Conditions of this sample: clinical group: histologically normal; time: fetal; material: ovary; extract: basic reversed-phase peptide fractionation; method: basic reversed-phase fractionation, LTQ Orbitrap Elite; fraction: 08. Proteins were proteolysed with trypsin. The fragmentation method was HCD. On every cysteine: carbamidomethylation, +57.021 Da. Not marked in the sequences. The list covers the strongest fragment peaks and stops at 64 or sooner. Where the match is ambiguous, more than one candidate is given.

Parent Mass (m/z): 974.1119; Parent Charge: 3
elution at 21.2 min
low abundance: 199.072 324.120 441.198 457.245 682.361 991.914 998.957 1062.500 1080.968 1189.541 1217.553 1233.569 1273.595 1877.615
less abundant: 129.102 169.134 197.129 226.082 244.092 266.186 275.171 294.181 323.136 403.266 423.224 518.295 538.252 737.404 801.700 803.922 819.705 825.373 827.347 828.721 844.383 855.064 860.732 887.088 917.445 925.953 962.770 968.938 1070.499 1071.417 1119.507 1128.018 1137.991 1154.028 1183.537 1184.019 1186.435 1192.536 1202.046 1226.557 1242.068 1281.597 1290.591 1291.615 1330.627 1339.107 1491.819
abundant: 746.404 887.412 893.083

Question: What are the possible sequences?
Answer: ENPPVEDSSDEDDKRNQGNLYDKAGK
Match confidence: 99%

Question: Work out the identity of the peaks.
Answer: 275.171 -> y3 +AGK | 403.266 -> y4 +K | 518.295 -> y5 +D | 682.361 -> y12^2+ | 1491.819 -> y13 +K | 746.404 -> y13^2+ | 803.922 -> y14^2+ +D | 925.953 -> y16^2+ +ED | 1070.499 -> y19^2+ +SSD | 1128.018 -> y20^2+ +D | 1192.536 -> y21^2+ +E | 1242.068 -> y22^2+ +V | 1290.591 -> y23^2+ +P | 860.732 -> y23^3+ | 1339.107 -> y24^2+ +P | 893.083 -> y24^3+ | 244.092 -> b2 +EN | 129.102 -> y1-H2O | 737.404 -> y13-H2O^2+ | 917.445 -> y16-NH3^2+ | 1119.507 -> y20-NH3^2+ | 1183.537 -> y21-H2O^2+ | 1184.019 -> y21-NH3^2+ | 1233.569 -> y22-NH3^2+ | 1281.597 -> y23-H2O^2+ | 1330.627 -> y24-NH3^2+ | 226.082 -> b2-H2O | 323.136 -> b3-H2O | 324.120 -> b3-NH3 | 169.134 -> internal-PV-CO | 197.129 -> internal-PV | 294.181 -> internal-PPV | 423.224 -> internal-PPVE | 441.198 -> internal-PVED | 538.252 -> internal-PPVED